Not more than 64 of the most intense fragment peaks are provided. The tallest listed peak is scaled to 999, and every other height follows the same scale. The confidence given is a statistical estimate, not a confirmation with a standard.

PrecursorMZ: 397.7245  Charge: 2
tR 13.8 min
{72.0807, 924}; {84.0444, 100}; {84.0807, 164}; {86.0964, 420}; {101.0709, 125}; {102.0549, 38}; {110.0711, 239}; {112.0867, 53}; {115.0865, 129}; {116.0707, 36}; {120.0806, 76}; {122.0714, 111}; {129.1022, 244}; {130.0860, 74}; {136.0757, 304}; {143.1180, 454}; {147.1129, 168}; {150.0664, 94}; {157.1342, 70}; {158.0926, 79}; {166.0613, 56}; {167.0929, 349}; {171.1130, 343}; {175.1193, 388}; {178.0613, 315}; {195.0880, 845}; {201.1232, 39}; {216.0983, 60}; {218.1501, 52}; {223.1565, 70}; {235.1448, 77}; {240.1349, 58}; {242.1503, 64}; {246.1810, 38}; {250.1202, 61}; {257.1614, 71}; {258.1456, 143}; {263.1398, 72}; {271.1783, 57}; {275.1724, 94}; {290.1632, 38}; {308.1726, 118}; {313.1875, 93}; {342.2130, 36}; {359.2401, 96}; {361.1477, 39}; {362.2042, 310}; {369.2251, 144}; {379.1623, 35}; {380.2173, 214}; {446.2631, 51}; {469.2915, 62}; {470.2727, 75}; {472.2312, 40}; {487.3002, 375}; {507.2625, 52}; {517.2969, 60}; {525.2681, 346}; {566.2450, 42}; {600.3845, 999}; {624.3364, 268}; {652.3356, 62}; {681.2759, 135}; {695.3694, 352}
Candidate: VAVYSQK 0.99
Modified residues: none | Calculated mass: 793.4334 Da | Matched intensity: 41% | Bonds covered: 6 of 6 | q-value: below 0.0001 | Protein's organism: Toxoplasma gondii | Precursor neutral mass: 793.434 Da | Residues whose order the peaks leave open: none
Labelled peaks:
* 72.0807 = Imm-V
* 84.0444 = Imm-Q-NH3
* 84.0807 = Imm-K-NH3
* 101.0709 = Imm-Q
* 129.1022 = y1-H2O
* 130.0860 = y1-NH3
* 136.0757 = Imm-Y
* 143.1180 = a2
* 147.1129 = y1
* 171.1130 = b2
* 257.1614 = y2-H2O
* 258.1456 = y2-NH3
* 263.1398 = y4^2+
* 275.1724 = y2
* 362.2042 = y3
* 379.1623 = internal YSQ
* 507.2625 = y4-H2O
* 525.2681 = y4
* 624.3364 = y5
* 695.3694 = y6
Probable co-eluting peptide: GHLQALR [z=2] - y1 175.1193, b2 195.0880, b3 308.1726, y3 359.2401, y4 487.3002, y5 600.3845

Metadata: Material from Toxoplasma gondii ME49 was analysed. Digestion protease: trypsin. Acquisition instrument: Orbitrap Eclipse.